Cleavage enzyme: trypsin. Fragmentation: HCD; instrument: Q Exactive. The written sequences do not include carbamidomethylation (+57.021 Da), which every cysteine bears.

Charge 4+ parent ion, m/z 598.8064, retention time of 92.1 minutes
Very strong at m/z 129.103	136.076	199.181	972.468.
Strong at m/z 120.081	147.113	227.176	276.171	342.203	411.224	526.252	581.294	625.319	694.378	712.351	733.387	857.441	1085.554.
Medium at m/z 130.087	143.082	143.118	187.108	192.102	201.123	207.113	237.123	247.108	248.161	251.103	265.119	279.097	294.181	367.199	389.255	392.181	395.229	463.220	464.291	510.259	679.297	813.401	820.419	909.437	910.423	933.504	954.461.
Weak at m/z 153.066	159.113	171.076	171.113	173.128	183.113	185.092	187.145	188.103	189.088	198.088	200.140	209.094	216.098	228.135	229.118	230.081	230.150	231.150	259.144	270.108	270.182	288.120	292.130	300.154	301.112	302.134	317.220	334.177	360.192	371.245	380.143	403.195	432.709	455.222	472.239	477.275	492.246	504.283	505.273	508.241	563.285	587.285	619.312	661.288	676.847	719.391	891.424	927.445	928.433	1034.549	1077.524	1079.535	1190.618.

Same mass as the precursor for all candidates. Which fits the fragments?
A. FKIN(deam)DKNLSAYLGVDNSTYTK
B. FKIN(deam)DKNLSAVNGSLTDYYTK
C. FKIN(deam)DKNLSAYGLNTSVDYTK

FKIN(deam)DKNLSAYGLNTSVDYTK (C). Matches among the b and y ions: 10 for A, 7 for B and 14 for C.

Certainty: 95%
Annotation: imm F 120.081 | y1-H2O 129.103 | y1-NH3 130.087 | imm Y 136.076 | y1 147.113 | y2-H2O 230.150 | y2 248.161 | b2-NH3 259.144 | b2 276.171 | int AYG 292.130 | int SVD 302.134 | int YGL 334.177 | b3-H2O 371.245 | int DYT 380.143 | b3 389.255 | y3 411.224 | y8-H2O²⁺ 455.222 | int KIN(deam)D 472.239 | b4 504.283 | y4-H2O 508.241 | y4 526.252 | b5 619.312 | y5 625.319 | b12²⁺ 676.847 | y6 712.351 | b13²⁺ 733.387 | y7 813.401 | y8-H2O 909.437 | y8-NH3 910.423 | y8 927.445 | y10-H2O 1079.535